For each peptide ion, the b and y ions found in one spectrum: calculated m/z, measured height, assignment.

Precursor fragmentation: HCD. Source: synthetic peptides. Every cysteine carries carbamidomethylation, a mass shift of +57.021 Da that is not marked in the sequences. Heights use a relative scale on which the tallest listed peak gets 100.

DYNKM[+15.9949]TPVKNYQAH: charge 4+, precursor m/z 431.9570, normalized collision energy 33
- 156.077,100 <y(1)>
- 227.114,37 <y(2)>
- 259.622,3 <y(4)++>
- 279.098,11 <b(2)>
- 319.503,13 <y(8)+++>
- 355.172,11 <y(3)>
- 380.690,19 <y(6)++>
- 393.140,3 <b(3)>
- 430.225,15 <y(7)++>
- 444.896,3 <y(11)+++>
- 478.751,48 <y(8)++>
- 482.910,5 <y(12)+++>
- 518.236,21 <y(4)>
- 521.235,6 <b(4)>
- 529.275,5 <y(9)++>
- 537.265,2 <y(13)+++>
- 602.793,3 <y(10)++>
- 632.279,29 <y(5)>
- 666.840,2 <y(11)++>
- 668.271,3 <b(5)>
- 760.374,24 <y(6)>
- 859.442,6 <y(7)>
- 956.495,2 <y(8)>

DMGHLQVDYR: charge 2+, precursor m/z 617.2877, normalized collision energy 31
- 175.119,6 <y(1)>
- 247.075,2 <b(2)>
- 338.182,100 <y(2)>
- 391.187,11 <b(7)++>
- 441.155,17 <b(4)>
- 453.209,6 <y(3)>
- 465.743,17 <y(7)++>
- 494.254,15 <y(8)++>
- 552.278,7 <y(4)>
- 554.239,14 <b(5)>
- 559.774,15 <y(9)++>
- 680.336,28 <y(5)>
- 682.298,6 <b(6)>
- 781.366,7 <b(7)>
- 793.420,36 <y(6)>
- 896.393,15 <b(8)>
- 930.479,4 <y(7)>
- 987.501,8 <y(8)>

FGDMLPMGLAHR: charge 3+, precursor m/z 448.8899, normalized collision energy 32
- 156.593,1 <y(2)++>
- 175.119,15 <y(1)>
- 192.111,2 <y(3)++>
- 205.097,9 <b(2)>
- 248.653,2 <y(4)++>
- 277.164,2 <y(5)++>
- 312.178,8 <y(2)>
- 320.124,28 <b(3)>
- 342.684,2 <y(6)++>
- 383.215,23 <y(3)>
- 391.211,44 <y(7)++>
- 447.753,5 <y(8)++>
- 451.165,6 <b(4)>
- 496.299,7 <y(4)>
- 553.320,66 <y(5)>
- 564.249,12 <b(5)>
- 661.301,3 <b(6)>
- 684.361,33 <y(6)>
- 781.414,100 <y(7)>
- 894.498,4 <y(8)>